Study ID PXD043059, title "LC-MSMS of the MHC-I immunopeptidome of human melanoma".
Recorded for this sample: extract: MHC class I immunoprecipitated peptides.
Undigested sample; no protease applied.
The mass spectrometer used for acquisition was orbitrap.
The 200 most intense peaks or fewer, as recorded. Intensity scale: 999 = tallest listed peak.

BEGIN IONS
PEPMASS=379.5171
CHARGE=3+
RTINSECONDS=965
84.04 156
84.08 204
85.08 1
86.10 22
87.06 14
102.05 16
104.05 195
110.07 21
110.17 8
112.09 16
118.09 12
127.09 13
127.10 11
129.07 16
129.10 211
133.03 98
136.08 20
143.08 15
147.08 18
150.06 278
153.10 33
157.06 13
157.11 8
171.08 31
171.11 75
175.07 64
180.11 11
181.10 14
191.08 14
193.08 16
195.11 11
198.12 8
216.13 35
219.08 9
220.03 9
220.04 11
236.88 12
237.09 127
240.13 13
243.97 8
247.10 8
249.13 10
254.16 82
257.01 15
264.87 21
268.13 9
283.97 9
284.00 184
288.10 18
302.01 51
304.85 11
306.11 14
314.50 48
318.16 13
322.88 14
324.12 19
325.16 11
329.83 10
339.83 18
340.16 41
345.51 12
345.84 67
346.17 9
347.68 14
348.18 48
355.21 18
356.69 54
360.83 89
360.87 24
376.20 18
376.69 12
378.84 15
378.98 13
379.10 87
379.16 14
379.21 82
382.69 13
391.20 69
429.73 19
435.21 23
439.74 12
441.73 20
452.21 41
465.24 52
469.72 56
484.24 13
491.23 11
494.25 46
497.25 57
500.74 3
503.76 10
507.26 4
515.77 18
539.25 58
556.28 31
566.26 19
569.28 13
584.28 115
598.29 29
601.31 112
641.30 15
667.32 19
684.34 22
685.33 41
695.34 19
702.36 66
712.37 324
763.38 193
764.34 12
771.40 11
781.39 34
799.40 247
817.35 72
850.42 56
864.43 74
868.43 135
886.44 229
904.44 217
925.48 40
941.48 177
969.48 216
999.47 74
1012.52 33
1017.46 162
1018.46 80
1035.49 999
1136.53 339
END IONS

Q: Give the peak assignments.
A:
- y1 +M, 150.06
- y2 +S, 237.09
- y3 +S, 324.12
- y4 +K, 452.21
- y5 +S, 539.25
- y8^2 +REN, 469.72
- y9 +P, 1035.49
- y9^3, 345.84
- b3 +TPR, 355.21
- b4 +E, 484.24
- b5 +N, 598.29
- b6 +S, 685.33
- b9^2 +KSS, 494.25
- y2-H2O, 219.08
- y3-H2O, 306.11
- b2-H2O, 181.10
- b6-H2O, 667.32
- b8-H2O^2, 441.73
- b9-H2O, 969.48
- a2, 171.11
- precursor, 1136.53
- internal PREN, 497.25
- internal PRENS, 584.28
- internal PRENSK, 712.37
- K-NH3 immonium, 84.08
- N immonium, 87.06
- E immonium, 102.05
- M immonium, 104.05
- R-NH3 immonium, 112.09
- K-NH3 immonium iso1, 85.08
- y9^3 iso1, 346.17

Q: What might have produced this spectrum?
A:
  TPRENSKSSM (confidence 0.99)